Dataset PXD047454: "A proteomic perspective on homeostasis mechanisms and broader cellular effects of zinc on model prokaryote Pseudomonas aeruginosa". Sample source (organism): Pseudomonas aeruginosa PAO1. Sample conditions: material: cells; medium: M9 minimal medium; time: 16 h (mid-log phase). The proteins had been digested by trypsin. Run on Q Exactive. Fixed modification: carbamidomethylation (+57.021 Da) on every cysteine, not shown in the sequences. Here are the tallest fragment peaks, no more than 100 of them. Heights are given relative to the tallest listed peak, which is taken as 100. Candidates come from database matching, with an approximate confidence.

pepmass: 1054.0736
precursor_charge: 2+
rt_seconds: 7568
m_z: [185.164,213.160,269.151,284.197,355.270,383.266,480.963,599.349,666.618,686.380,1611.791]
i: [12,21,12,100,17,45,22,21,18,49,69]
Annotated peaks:
- a2, 185.16
- b2, 213.16
- b3, 284.20
- a4, 355.27
- b4, 383.27
- y6, 599.35
- y7, 686.38
- y16, 1611.79
Candidate: VLAVLGDSVTTDHISPAGNIK, probability 0.90
PTMs: none | Formula: C92H155N25O31 | Calculated mass: 2106.1321 Da | Intensity explained: 86% | Precursor neutral mass: 2106.133 Da